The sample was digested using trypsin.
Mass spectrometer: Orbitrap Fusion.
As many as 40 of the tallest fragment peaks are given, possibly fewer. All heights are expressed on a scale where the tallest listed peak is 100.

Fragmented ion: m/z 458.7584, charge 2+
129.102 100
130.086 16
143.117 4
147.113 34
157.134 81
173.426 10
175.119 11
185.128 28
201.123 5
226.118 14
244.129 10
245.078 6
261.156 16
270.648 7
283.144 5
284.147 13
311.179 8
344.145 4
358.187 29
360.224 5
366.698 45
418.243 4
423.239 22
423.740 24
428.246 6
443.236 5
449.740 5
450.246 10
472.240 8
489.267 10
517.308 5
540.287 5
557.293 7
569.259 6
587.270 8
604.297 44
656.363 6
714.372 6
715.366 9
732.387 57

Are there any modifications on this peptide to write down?
No, there is none to report.

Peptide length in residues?
It contains 8 residues.

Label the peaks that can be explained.
147.113 → y1 +K
261.156 → y2 +N
360.224 → y3 +V
489.267 → y4 +E
604.297 → y5 +D
732.387 → y6 +K
366.698 → y6 2+
423.239 → y7 2+ +L
185.128 → b2 +AL
428.246 → b4 +KD
557.293 → b5 +E
656.363 → b6 +V
129.102 → y1-H2O
130.086 → y1-NH3
244.129 → y2-NH3
472.240 → y4-NH3
587.270 → y5-NH3
714.372 → y6-H2O
715.366 → y6-NH3
358.187 → y6-NH3 2+
157.134 → a2
450.246 → precursor-NH3 2+
245.078 → internal DE
344.145 → internal DEV
423.740 → y7 2+ isotope

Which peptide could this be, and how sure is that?
ALKDEVNK (confidence 0.99)

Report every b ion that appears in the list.
b2, b4, b5 and b6.

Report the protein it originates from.
DNA-binding protein HU-beta (ABID13_002182, A0A3E2V3P2, Enterocloster citroniae), residues 84 to 91; the same sequence is also encoded elsewhere (other genes: 1).

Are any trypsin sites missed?
1, located after K3.